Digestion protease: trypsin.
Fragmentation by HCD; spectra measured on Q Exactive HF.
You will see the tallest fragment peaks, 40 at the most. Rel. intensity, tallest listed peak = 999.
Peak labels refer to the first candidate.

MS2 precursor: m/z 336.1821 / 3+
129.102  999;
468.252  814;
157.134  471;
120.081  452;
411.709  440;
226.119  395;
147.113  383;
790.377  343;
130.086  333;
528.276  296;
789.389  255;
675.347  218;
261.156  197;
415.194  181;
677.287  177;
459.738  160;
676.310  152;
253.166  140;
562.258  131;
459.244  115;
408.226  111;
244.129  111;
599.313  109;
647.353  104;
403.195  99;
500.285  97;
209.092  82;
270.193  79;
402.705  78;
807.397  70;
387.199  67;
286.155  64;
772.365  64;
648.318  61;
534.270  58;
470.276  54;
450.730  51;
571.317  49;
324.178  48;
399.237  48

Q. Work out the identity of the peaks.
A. y1 +K at 147.11; y2 +N at 261.16; y3 +F at 408.23; y6++ +REE at 411.71; y7++ +L at 468.25; b4 at 470.28; b5 +E at 599.31; y1-H2O at 129.10; y1-NH3 at 130.09; y2-NH3 at 244.13; y6-H2O++ at 402.71; y6-NH3++ at 403.20; y7-H2O++ at 459.24; y7-NH3++ at 459.74; a2 at 157.13; a5 at 571.32; int. LR at 270.19; int. LRE at 399.24; int. REE at 415.19; int. LREE at 528.28; int. REEF at 562.26; Imm-F at 120.08

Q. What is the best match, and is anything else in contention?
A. ALREEFNK
Confidence: 99%
Next best: none

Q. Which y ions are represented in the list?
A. y1, y2, y3, y6 and y7.

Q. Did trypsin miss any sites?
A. 1 in total, after R3.

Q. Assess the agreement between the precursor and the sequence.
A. The mass error is +0.1 ppm, as the calculated m/z is 336.1821.